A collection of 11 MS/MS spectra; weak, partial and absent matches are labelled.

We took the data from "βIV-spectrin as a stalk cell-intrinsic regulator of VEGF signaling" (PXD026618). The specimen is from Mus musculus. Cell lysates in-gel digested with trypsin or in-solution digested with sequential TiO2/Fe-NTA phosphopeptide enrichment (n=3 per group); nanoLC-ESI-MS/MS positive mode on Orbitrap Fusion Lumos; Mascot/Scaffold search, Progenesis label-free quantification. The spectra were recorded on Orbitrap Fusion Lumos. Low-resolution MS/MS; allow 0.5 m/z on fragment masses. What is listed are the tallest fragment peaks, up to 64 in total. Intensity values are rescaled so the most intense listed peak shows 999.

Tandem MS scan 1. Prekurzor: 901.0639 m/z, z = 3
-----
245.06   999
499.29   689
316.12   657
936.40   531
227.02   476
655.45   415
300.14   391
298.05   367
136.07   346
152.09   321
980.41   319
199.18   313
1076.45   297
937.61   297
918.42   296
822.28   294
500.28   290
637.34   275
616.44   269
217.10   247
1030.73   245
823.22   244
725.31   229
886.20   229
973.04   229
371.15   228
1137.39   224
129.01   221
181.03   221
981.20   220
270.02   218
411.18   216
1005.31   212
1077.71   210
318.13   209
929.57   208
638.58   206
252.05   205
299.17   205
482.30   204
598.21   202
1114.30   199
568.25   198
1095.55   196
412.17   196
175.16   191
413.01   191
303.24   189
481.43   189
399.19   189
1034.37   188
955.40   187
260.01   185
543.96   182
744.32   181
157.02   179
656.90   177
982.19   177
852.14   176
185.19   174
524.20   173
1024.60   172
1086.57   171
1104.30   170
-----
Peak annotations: 129.01 [y1-H2O], 152.09 [y2++], 217.10 [a2], 227.02 [b2-H2O], 245.06 [b2], 298.05 [b3-H2O], 303.24 [y2], 316.12 [b3], 411.18 [b4-H2O], 482.30 [y4-NH3], 499.29 [y4], 500.28 [y4 isotope], 568.25 [y5-H3PO4], 655.45 [y6-H3PO4], 936.40 [y9-H3PO4], 973.04 [y19-H3PO4++], 1030.73 [y20-H3PO4++], 1034.37 [y9], 1137.39 [y21++]
ID: EDALDDSVSSSSVHAS[Phospho]PLASS[Phospho]PVRK
P(correct): 0.20
Alternative assignments: EDALDDSVSSSS[Phospho]VHASPLASS[Phospho]PVRK [0.20]; EDALDDSVS[Phospho]SSSVHASPLASS[Phospho]PVRK [0.20]; EDALDDSVSS[Phospho]SSVHASPLASS[Phospho]PVRK [0.15]; anything else [0.25]
Positional isomers that this scan does not fully resolve.

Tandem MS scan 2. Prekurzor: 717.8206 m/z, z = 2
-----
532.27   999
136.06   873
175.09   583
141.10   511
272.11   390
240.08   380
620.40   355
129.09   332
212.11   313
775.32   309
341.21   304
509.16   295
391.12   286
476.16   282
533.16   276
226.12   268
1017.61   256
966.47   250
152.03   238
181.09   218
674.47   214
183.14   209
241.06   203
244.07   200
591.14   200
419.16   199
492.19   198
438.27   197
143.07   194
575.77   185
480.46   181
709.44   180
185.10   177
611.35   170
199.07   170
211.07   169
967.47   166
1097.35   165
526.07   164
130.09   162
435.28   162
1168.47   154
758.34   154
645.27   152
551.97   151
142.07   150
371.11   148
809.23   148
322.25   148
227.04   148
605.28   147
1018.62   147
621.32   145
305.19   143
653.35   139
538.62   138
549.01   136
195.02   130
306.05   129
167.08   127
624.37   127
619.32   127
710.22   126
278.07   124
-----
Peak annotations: none
ID: no reliable match

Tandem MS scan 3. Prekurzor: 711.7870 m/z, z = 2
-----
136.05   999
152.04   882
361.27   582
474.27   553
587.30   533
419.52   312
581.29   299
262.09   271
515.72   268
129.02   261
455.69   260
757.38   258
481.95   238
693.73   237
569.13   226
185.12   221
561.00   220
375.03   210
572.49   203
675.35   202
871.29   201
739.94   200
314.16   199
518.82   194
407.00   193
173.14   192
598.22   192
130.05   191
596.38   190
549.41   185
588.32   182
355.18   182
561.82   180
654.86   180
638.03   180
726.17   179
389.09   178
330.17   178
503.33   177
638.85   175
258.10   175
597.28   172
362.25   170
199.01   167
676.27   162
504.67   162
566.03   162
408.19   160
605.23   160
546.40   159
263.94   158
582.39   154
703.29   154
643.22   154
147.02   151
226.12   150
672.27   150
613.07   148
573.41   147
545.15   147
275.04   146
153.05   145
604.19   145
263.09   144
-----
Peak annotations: 173.14 [b2], 262.09 [y2], 361.27 [y3], 362.25 [y3 isotope], 474.27 [y4], 587.30 [y5], 588.32 [y5 isotope], 757.38 [y7-H3PO4]
ID: DGGS[Phospho]GNS[Phospho]TIIVSR
P(correct): 0.75
Alternative assignments: DGGS[Phospho]GNST[Phospho]IIVSR [0.20]
Positional isomers that this scan does not fully resolve.

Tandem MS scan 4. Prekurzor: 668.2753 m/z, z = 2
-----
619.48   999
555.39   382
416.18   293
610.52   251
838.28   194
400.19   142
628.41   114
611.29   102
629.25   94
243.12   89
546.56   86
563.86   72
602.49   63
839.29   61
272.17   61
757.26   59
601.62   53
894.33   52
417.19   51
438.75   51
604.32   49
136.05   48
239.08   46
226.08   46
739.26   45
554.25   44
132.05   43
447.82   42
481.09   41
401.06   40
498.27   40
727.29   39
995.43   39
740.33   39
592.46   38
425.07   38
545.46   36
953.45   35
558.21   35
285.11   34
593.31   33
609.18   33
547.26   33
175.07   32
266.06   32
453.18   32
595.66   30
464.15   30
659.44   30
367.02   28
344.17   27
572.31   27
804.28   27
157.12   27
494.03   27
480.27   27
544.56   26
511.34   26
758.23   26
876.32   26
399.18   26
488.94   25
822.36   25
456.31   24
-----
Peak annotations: 157.12 [y1-H2O], 175.07 [y1], 226.08 [b2-NH3], 243.12 [b2], 344.17 [b3], 399.18 [y4-NH3], 416.18 [y4], 417.19 [y4 isotope], 453.18 [a4], 464.15 [b4-NH3], 481.09 [b4], 572.31 [y6-H3PO4], 609.18 [b5], 619.48 [precursor-H3PO4++], 727.29 [y7], 757.26 [y8-H3PO4], 758.23 [y8-H3PO4 isotope], 822.36 [b8-H3PO4], 838.28 [y8-NH3], 839.29 [y8-NH3 isotope], 894.33 [y9-H3PO4], 995.43 [y10-H3PO4]
ID: NQTHQGSS[Phospho]PGSR
P(correct): 0.60
Alternative assignments: NQTHQGS[Phospho]SPGSR [0.35]
Positional isomers that this scan does not fully resolve.

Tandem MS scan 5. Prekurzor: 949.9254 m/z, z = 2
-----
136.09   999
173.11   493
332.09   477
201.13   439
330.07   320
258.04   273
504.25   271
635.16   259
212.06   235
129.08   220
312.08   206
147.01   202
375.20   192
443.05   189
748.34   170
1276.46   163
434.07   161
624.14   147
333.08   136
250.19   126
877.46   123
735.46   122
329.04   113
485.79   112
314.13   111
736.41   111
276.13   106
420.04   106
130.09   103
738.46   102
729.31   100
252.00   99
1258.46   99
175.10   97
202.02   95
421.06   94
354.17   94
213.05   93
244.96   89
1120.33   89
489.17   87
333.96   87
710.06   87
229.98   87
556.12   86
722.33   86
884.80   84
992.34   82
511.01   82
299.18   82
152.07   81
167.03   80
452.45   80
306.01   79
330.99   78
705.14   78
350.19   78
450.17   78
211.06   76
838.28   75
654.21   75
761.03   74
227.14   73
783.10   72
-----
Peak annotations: 129.08 [y1-H2O], 147.01 [y1], 173.11 [a2], 201.13 [b2], 276.13 [y2], 314.13 [b3], 375.20 [y3], 504.25 [y4], 635.16 [y5], 748.34 [y6], 877.46 [y7], 992.34 [y8], 1276.46 [y11-H3PO4]
ID: SLLPNS[Phospho]SQDELMEVEK
P(correct): 0.50
Alternative assignments: SLLPNSS[Phospho]QDELMEVEK [0.50]
Positional isomers that this scan does not fully resolve.

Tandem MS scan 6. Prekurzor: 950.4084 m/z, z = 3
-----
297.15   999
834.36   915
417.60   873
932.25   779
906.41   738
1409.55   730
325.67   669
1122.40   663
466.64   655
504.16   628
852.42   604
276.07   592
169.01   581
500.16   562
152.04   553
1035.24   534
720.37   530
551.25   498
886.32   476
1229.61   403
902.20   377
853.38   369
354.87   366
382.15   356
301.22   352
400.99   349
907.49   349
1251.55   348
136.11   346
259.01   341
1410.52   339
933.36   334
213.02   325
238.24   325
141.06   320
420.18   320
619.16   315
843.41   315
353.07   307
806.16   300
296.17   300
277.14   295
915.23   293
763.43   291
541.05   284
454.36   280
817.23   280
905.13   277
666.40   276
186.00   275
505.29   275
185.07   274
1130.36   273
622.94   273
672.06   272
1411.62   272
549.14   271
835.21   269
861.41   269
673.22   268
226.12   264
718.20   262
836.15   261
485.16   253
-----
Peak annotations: 276.07 [y2], 325.67 [b5-H3PO4++], 382.15 [b3-H2O or b6-H3PO4++], 417.60 [b7-H3PO4++], 466.64 [b7++ or b8-H3PO4++], 504.16 [y4], 505.29 [y4 isotope], 549.14 [b4-H2O], 619.16 [y5], 672.06 [b12-H3PO4++], 720.37 [y6], 834.36 [b7-H3PO4], 835.21 [b7-H3PO4 isotope], 906.41 [y7], 907.49 [y7 isotope], 915.23 [b7-NH3], 932.25 [b7], 933.36 [b7 isotope], 1035.24 [y8], 1122.40 [y9], 1130.36 [b10-H3PO4], 1251.55 [y10], 1409.55 [y12], 1410.52 [y12 isotope]
ID: RRSS[Phospho]T[Phospho]LAPAQPDGTESEWTDVETR
P(correct): 0.50
Alternative assignments: RRS[Phospho]S[Phospho]TLAPAQPDGTESEWTDVETR [0.35]; RRS[Phospho]ST[Phospho]LAPAQPDGTESEWTDVETR [0.15]
Positional isomers that this scan does not fully resolve.

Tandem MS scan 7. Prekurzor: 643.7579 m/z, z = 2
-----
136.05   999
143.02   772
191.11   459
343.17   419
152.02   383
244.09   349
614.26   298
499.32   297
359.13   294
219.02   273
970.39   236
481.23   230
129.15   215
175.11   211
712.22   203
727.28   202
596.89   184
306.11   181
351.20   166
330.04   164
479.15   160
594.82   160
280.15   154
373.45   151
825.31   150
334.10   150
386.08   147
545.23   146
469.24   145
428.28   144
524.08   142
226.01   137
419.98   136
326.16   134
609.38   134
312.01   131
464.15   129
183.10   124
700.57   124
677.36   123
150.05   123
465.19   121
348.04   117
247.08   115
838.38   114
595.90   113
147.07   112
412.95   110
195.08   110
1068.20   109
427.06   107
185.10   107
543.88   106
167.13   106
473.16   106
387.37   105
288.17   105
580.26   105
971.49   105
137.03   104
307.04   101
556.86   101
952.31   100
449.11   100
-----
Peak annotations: 175.11 [y1], 191.11 [a2], 219.02 [b2], 306.11 [a3], 326.16 [y3-NH3], 334.10 [b3], 343.17 [y3], 499.32 [y5-H3PO4], 594.82 [precursor-H3PO4++], 614.26 [y6-H3PO4], 712.22 [y6], 727.28 [y7-H3PO4], 825.31 [y7], 970.39 [y9-H3PO4], 971.49 [y9-H3PO4 isotope]
ID: SMDQLDSS[Phospho]PAR
P(correct): 0.85
Alternative assignments: SMDQLDS[Phospho]SPAR [0.15]
Positional isomers that this scan does not fully resolve.
Modified residues: phosphorylation on S8
Elemental formula: C47H80N15O23PS
Monoisotopic mass: 1285.5010 Da
Error: +0.2 ppm
Order taken from the database: S1-M2, D6-S8, P9-A10

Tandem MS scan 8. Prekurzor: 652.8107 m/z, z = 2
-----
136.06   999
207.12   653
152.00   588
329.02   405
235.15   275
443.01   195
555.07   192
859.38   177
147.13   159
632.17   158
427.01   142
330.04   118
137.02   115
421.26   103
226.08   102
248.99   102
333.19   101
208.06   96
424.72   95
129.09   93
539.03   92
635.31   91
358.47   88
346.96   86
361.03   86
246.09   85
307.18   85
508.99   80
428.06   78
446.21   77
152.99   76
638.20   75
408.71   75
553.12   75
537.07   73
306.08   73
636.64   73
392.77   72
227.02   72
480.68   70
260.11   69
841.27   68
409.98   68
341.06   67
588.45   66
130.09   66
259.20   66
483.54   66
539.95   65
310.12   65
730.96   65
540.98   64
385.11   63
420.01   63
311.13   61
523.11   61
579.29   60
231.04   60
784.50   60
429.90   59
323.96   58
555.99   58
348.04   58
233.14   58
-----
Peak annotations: 129.09 [y1-H2O], 147.13 [y1], 207.12 [a2], 235.15 [b2], 246.09 [y2], 333.19 [y3], 446.21 [y4], 841.27 [b8-H2O], 859.38 [b8]
ID: SFLGT[Phospho]SGELSVK
P(correct): 0.50
Alternative assignments: SFLGTS[Phospho]GELSVK [0.40]; S[Phospho]FLGTSGELSVK [0.05]
Positional isomers that this scan does not fully resolve.

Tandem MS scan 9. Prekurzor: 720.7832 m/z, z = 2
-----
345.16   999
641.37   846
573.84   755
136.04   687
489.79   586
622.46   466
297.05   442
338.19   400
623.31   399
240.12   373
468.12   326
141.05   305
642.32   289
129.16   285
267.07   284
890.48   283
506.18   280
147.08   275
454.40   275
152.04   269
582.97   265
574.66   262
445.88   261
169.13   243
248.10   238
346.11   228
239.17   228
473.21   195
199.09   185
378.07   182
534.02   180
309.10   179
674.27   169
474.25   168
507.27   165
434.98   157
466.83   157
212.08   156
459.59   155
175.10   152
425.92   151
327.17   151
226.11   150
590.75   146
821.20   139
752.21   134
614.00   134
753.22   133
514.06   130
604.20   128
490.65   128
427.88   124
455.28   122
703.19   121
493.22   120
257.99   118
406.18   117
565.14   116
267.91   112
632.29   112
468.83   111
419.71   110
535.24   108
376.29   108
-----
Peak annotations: 147.08 [y1], 169.13 [b2-H3PO4], 240.12 [b3-H3PO4], 248.10 [y2], 267.07 [b2], 327.17 [y3-H2O], 338.19 [b3], 345.16 [y3], 468.83 [y8++], 473.21 [y4], 641.37 [y6], 642.32 [y6 isotope]
ID: S[Phospho]VAS[Phospho]S[Phospho]QPAKPTK
P(correct): 0.99
Alternative assignments: none close
Modified residues: phosphorylation on S1, phosphorylation on S4 and phosphorylation on S5
Elemental formula: C51H92N15O27P3
Monoisotopic mass: 1439.5500 Da
Error: +1.3 ppm
Order taken from the database: S1-V2, S5-Q6, P7-A8

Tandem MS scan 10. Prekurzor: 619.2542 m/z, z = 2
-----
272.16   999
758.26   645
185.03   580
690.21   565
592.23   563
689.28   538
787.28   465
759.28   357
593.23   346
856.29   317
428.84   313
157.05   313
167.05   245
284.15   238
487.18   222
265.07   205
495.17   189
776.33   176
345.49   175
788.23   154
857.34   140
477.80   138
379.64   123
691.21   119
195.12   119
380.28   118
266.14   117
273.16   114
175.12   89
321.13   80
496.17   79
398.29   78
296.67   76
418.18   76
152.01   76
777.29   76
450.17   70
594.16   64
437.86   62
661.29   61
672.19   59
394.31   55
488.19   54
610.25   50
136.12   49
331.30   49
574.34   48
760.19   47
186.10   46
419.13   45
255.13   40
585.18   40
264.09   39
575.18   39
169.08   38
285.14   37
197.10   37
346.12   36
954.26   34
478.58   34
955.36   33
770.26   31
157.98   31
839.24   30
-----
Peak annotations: 157.05 [a2], 167.05 [b2-H2O], 175.12 [y1], 185.03 [b2], 255.13 [y2-NH3], 272.16 [y2], 284.15 [b3], 296.67 [y6-H3PO4++], 345.49 [y6++], 380.28 [y7-H3PO4++], 398.29 [y4-H3PO4], 428.84 [y8-H3PO4++], 450.17 [b5-H3PO4], 477.80 [y8++], 495.17 [y5-H3PO4], 496.17 [y4], 592.23 [y6-H3PO4], 593.23 [y5], 594.16 [y5 isotope], 610.25 [precursor-H2O++], 672.19 [y6-H2O], 690.21 [y6], 691.21 [y6 isotope], 839.24 [y7-H2O], 856.29 [y8-H3PO4], 954.26 [y8]
ID: SPVPS[Phospho]PPGS[Phospho]PR
P(correct): 0.98
Alternative assignments: none close
Modified residues: phosphorylation on S5 and phosphorylation on S9
Elemental formula: C47H78N14O21P2
Monoisotopic mass: 1236.4941 Da
Error: -0.2 ppm
Order taken from the database: S1-P2, P4-S5, G8-S9

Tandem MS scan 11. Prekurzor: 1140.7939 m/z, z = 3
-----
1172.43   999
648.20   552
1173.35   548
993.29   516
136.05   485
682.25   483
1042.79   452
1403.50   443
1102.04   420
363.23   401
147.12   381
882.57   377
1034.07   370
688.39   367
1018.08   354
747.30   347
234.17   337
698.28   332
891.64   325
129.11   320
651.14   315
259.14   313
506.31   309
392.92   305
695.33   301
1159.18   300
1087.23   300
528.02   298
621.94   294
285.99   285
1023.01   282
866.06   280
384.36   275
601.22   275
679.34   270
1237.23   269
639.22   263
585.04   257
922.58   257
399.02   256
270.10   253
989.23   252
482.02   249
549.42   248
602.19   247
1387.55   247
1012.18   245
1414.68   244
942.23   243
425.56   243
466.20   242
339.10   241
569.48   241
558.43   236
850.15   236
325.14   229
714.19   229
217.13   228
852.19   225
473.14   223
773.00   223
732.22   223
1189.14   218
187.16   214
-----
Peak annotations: none
ID: no confident match